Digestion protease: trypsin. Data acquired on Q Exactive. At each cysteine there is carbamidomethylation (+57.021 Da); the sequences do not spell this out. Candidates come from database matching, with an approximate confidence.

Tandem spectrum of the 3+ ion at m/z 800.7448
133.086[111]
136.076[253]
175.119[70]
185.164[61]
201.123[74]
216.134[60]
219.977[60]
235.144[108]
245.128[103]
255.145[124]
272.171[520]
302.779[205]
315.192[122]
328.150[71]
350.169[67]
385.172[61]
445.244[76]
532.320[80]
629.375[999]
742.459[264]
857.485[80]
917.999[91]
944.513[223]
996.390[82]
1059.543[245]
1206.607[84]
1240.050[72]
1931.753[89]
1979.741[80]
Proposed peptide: YVSLLSPETGFFDSDLPFIPR
ID confidence: 99%
Chemical formula: C114H166N24O33 | Intensity explained: 80% | Measured neutral mass: 2399.213 Da | Residues whose order the peaks leave open: Y1-S3, L4-F11, F18-I19
Fragment ions: 136.076 imm(Y), 175.119 y1, 201.123 int. SL, 235.144 a2, 245.128 b2-H2O, 255.145 y2-NH3, 272.171 y2, 315.192 y5^2, 328.150 int. PET, 350.169 b3, 385.172 int. PETG, 445.244 b4-H2O, 532.320 y4, 629.375 y5, 742.459 y6, 857.485 y7, 944.513 y8, 1059.543 y9, 1206.607 y10